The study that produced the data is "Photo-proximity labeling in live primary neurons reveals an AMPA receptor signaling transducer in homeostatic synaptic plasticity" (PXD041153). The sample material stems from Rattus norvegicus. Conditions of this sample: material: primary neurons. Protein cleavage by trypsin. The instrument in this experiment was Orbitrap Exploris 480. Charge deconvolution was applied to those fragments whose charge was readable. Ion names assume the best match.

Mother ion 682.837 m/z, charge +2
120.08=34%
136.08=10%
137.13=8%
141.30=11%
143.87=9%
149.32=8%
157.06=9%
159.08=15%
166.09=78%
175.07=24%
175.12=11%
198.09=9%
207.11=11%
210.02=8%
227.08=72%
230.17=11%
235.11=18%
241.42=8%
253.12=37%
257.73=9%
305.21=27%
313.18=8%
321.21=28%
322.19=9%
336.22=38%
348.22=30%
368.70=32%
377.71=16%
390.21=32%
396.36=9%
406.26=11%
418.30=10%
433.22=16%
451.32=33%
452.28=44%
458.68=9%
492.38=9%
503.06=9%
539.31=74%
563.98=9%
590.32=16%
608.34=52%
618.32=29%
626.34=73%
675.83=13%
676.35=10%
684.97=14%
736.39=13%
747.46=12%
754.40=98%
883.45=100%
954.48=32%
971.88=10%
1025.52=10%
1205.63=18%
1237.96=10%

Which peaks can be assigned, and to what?
166.09 y1, 253.12 y2, 452.28 b1, 539.31 b2, 626.34 b3, 754.40 b4, 883.45 b5, 954.48 b6, 1025.52 b7, 235.11 y2-H2O, 608.34 b3-H2O, 736.39 b4-H2O, 157.06 int SS-H2O, 159.08 int AS, 175.07 int SS, 120.08 immonium F, 305.21 tag ion

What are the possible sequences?
(tmtpro)-FSSQEAASSF
How sure: 99%

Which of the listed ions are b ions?
b1, b2, b3, b4, b5, b6 and b7.

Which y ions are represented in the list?
y1 and y2.

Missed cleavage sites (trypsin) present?
None.